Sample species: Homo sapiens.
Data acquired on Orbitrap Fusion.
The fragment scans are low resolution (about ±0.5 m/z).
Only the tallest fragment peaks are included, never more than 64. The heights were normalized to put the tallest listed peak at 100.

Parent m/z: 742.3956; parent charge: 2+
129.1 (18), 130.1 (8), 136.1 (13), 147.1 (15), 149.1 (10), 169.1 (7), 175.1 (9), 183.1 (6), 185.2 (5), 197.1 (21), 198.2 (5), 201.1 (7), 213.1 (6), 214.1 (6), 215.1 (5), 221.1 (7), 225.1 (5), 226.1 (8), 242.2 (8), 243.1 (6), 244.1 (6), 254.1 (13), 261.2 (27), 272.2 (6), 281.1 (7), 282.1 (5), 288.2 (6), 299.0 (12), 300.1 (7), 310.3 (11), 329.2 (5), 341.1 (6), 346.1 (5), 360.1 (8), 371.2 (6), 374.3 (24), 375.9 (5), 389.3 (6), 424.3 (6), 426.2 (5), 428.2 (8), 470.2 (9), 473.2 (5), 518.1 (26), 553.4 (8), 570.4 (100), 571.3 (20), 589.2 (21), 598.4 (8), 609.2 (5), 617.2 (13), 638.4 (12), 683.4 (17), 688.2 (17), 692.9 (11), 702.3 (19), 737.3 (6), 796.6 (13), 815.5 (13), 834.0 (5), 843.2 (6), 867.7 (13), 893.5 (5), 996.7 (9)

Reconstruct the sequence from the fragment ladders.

For precursor m/z 742.3956 and charge 2+: neutral mass 1482.777 Da.

y series (read from the C-terminus; start 19.018, water plus a proton):
y1 147.1: +128.1 = K/Q
y2 261.2: +114.1 = N
y3 374.3: +113.1 = L/I
y4 473.2: +98.9 = V
y5 570.4: +97.2 = P
y6 683.4: +113.0 = L/I
y7 796.6: +113.2 = L/I
y8 867.7: +71.1 = A
y9 996.7: +129.0 = E
Last y -> MH+ (whole peptide): 487.1 = a gap that this step does not resolve

Take a proton (1.007) as the start and read the b series from the N-terminus:
b2 197.1: +196.1 = a gap that could be P + V
b3 254.1: +57.0 = G
b4 341.1: +87.0 = S
b6 617.2: +276.1 = a gap that could be E + F, or E + M(+15.99), or L/I + Y
b7 688.2: +71.0 = A

Joining the ladders at b 341.1 and y 996.7: 147.0 = possibly F, or M(+15.99)

These singly charged ions give only part of the sequence: [gap 196.1]GS[gap 147.0]EALLPVLN(K/Q). Each L may be isoleucine.

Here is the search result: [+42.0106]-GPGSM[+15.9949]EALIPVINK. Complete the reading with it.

The gap of 196.1 is [+42.0106]-GP, calculated 196.085.
The gap of 147.0 is M[+15.9949], calculated 147.035.
Its calculated mass is 1482.775 Da, and the precursor gives 1482.777.

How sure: very strong
Marked peaks: y1-H2O 129.1, y1 147.1, a2 169.1, b2 197.1, a3 226.1, y2-NH3 244.1, b3 254.1, y2 261.2, b4 341.1, y3 374.3, b5-H2O 470.2, y4 473.2, y5-NH3 553.4, y5 570.4, y5 M+1 571.3, a6 589.2, b6 617.2, y6 683.4, b7 688.2, y13²⁺ 692.9, y7 796.6, y8 867.7, y9 996.7